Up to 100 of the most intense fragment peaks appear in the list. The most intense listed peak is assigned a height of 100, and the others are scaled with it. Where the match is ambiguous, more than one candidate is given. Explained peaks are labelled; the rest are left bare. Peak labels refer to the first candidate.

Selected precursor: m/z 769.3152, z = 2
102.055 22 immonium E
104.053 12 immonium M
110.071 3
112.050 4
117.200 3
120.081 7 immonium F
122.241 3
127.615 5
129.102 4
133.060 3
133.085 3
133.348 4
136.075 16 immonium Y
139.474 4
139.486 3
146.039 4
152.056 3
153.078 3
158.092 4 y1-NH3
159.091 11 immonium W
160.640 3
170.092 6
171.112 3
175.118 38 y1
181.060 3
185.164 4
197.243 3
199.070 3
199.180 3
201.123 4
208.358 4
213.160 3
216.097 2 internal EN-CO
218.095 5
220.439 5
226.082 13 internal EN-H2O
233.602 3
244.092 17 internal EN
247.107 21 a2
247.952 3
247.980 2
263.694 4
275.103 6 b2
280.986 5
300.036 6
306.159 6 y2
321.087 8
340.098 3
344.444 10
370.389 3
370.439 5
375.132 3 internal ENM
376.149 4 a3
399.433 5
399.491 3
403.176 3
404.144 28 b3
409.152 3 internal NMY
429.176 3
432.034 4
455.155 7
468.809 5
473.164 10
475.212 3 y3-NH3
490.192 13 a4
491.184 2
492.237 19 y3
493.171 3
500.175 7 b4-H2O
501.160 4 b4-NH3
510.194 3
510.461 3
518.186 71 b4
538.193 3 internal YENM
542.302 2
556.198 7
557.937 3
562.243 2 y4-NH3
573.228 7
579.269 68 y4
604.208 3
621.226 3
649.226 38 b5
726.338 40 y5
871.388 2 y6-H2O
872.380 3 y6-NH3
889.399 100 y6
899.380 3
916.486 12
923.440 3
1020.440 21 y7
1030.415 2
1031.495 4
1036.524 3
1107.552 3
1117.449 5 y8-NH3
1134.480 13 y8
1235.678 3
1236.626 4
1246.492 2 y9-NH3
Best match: (pyro)-QYENMYFSWMR - 0.99
Modifications: cyclisation to pyroglutamate on the N-terminus; Formula: C71H92N16O19S2; Calculated mass: 1536.6166 Da; Explained intensity: 71%; Precursor neutral mass: 1536.616 Da

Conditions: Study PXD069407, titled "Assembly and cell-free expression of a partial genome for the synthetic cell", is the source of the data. The sample: material: cell-free expression reaction (PURE system); time: 16 h at 37 °C; extract: tryptic digest. Enzyme used for proteolysis: trypsin. Which instrument? Q Exactive.